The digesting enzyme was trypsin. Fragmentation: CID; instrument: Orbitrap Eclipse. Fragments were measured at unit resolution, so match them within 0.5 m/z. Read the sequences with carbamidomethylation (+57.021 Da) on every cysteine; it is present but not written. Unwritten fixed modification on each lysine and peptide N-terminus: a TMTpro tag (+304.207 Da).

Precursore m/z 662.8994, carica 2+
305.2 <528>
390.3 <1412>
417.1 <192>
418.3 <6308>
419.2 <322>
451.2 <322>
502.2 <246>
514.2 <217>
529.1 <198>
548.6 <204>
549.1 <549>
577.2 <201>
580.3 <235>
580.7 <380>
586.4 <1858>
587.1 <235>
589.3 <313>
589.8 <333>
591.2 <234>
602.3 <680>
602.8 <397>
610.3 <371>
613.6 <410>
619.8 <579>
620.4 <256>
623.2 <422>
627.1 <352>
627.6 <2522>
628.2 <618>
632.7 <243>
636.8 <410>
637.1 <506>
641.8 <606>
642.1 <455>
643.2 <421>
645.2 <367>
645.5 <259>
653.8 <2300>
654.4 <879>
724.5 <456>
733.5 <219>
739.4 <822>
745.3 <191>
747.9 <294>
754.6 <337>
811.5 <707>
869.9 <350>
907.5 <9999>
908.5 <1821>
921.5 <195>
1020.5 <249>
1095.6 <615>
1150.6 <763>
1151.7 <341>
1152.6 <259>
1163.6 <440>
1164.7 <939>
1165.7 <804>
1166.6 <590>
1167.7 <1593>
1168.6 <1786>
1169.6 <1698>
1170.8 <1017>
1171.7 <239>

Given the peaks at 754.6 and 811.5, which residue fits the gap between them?
Peak-to-peak difference 56.9; matches glycine (G), residue mass 57.0.

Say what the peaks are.
417.1 y3 | 514.2 y4 | 739.4 y7 | 907.5 y9 | 418.3 b1 | 586.4 b3 | 754.6 b5 | 811.5 b6 | 1150.6 b9 | 390.3 a1 | 653.8 p-H2O++ | 419.2 b1 isotope | 1151.7 b9 isotope

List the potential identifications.
LPAPAGPLER
Estimated probability: 99%
Not ruled out: none